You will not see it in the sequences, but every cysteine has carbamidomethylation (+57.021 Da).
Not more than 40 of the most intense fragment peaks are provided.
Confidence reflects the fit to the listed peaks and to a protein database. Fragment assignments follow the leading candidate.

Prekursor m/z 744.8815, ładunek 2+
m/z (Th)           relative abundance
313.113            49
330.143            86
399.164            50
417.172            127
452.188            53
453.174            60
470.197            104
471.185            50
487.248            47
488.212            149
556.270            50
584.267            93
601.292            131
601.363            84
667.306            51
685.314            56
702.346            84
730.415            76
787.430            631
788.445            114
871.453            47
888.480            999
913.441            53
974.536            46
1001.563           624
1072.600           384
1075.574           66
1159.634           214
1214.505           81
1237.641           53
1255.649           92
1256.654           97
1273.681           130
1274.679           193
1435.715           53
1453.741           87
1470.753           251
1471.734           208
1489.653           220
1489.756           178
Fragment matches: 313.113 is b3-17, 330.143 is b3, 399.164 is b4-18, 417.172 is b4, 470.197 is b5-18, 471.185 is b5-17, 488.212 is b5, 584.267 is b6-17, 601.292 is b6, 601.363 is y5, 685.314 is b7-17, 702.346 is b7, 730.415 is y6, 787.430 is y7, 871.453 is y8-17, 888.480 is y8, 1001.563 is y9, 1072.600 is y10, 1159.634 is y11, 1255.649 is y12-18, 1256.654 is y12-17, 1273.681 is y12, 1274.679 is y12 13C
Plausible peptides:
#1 SQNSALTGENNLLK | probable, 90%
Formula: C61H105N19O24 | Theoretical neutral mass: 1487.7580 Da | Mass error: -6.4 ppm | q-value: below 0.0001 | Neutral mass: 1487.748 Da | Order not shown by the fragments: S1-Q2, N10-K14

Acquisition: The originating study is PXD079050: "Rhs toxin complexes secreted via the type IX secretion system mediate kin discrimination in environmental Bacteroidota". The specimen is from Chryseobacterium nematophagum. Recorded for this sample: material: culture supernatant (secreted proteins); time: overnight culture; extract: TCA precipitation. Peptides were produced with trypsin as the protease. Measurements were performed with timsTOF HT as the instrument.